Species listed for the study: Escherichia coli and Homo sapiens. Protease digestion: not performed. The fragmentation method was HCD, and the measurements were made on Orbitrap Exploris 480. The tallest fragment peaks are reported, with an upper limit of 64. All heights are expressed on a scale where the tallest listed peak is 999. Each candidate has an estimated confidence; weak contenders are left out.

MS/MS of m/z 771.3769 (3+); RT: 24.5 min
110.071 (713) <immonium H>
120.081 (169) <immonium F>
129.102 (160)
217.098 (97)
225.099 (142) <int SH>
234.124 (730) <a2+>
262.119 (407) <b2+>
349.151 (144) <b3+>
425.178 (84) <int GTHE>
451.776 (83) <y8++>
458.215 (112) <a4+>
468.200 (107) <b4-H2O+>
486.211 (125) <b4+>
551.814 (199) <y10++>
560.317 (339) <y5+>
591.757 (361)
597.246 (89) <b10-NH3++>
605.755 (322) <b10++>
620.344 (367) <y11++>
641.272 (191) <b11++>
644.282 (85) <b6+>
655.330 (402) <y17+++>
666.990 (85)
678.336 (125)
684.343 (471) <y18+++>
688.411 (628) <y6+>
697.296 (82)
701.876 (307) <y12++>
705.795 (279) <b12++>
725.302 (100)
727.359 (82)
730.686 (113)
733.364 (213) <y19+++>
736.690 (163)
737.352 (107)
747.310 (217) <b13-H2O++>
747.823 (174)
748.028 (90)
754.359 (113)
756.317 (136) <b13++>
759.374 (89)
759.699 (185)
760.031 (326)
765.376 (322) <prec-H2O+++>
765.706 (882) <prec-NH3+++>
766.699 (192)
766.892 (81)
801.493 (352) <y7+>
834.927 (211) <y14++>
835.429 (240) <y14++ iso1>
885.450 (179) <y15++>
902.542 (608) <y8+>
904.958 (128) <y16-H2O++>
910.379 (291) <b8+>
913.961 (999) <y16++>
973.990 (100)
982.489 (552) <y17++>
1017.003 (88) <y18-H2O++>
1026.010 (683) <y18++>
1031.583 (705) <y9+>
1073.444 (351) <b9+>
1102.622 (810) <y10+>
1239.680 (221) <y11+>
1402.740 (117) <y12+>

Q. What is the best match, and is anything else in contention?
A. NFSHGTHEYHAETIKNVRTA
Conf.: almost certain
Runners-up: nothing close